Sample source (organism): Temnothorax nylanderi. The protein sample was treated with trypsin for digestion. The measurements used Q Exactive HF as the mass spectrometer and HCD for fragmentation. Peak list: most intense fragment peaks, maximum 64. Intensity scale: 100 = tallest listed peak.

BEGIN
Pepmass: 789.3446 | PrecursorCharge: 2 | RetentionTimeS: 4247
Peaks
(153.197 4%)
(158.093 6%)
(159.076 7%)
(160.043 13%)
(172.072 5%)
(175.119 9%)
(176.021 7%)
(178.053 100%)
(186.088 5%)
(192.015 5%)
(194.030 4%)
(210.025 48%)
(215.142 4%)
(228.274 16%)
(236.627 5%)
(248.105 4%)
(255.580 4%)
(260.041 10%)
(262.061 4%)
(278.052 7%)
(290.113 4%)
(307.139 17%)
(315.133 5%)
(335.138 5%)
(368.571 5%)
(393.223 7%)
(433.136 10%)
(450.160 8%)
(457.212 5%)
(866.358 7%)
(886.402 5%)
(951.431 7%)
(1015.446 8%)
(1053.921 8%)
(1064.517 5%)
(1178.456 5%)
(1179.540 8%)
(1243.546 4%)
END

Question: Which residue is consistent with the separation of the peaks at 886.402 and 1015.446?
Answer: That is a gap of 129.044, so it matches glutamate (E) (residue mass 129.043).

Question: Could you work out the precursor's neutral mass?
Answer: Taking the proton mass 1.00728 off the m/z and then multiplying by 2 gives 1576.675 Da.

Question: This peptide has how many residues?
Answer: A total of 12 residues.

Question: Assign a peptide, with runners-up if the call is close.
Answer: (+57.02)-NYDIESNIDM(+15.99)YK
ID confidence: 85%

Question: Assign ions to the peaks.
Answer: 172.072 b(1), 307.139 a(2), 335.138 b(2), 433.136 b(3)-NH3, 450.160 b(3), 457.212 y(3), 886.402 y(7), 1015.446 y(8), 1243.546 y(10)

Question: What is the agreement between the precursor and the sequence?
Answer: The m/z should be 789.3430 in theory, so the error is +2.0 ppm.

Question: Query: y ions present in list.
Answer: y3, y7, y8 and y10.